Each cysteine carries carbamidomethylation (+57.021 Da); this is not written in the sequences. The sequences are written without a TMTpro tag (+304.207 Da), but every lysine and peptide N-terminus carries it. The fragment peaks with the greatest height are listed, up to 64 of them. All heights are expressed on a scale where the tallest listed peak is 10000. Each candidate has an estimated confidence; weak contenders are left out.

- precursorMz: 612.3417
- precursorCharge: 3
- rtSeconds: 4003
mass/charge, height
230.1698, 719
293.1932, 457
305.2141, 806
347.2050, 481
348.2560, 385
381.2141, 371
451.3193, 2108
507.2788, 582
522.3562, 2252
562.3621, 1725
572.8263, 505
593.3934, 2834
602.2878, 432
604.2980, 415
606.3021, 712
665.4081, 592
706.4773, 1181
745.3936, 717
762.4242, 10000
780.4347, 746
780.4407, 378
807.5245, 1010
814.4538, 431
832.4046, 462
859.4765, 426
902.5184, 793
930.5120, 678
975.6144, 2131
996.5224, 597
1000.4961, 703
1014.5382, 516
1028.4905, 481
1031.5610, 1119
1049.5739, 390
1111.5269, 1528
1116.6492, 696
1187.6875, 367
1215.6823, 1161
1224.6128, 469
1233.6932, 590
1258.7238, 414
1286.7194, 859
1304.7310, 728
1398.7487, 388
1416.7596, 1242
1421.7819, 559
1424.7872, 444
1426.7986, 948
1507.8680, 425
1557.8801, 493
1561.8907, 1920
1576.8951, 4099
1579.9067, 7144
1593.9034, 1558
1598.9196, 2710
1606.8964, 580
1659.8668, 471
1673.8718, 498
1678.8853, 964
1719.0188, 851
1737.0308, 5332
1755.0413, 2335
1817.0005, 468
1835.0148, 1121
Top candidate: TRMS[Phospho]PATIAAK
Confidence: almost certain, 99%
Other contenders: none close
Modified residues: phosphorylation on S4; Elemental formula: C64[13C]14H138N17[15N]4O24PS; Monoisotopic mass: 1834.0033 Da; Mass error: -0.0 ppm; Share of listed intensity explained: 43%; Bond coverage: 8 of 10; Precursor neutral mass: 1834.003 Da; Order not fixed by the main ion series: T1-R2, P5-A6
Peak assignments: 451.32 is y1, 522.36 is y2, 593.39 is y3, 706.48 is y4, 807.52 is y5, 975.61 is y7, 562.36 is b2, 347.21 is b3²⁺, 1028.49 is b6, 762.42 is b4-H3PO4, 859.48 is b5-H3PO4, 930.51 is b6-H3PO4, 1031.56 is b7-H3PO4, 1111.53 is b7-H2O, 1224.61 is b8-H2O, 572.83 is b8-H3PO4²⁺, 1215.68 is b9-H3PO4, 1286.72 is b10-H3PO4, 665.41 is a3, 1000.50 is a6, 1835.01 is precursor, 305.21 is whole tag

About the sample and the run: The sample material stems from Rattus norvegicus. Sample details: material: hippocampus; time: aged (70 weeks old at start); extract: phosphopeptide enrichment; tmt mix: ethanol gavage and water gavage rats; fraction: 5. Enzymatic digestion was performed using trypsin. Spectrometer: Q Exactive HF.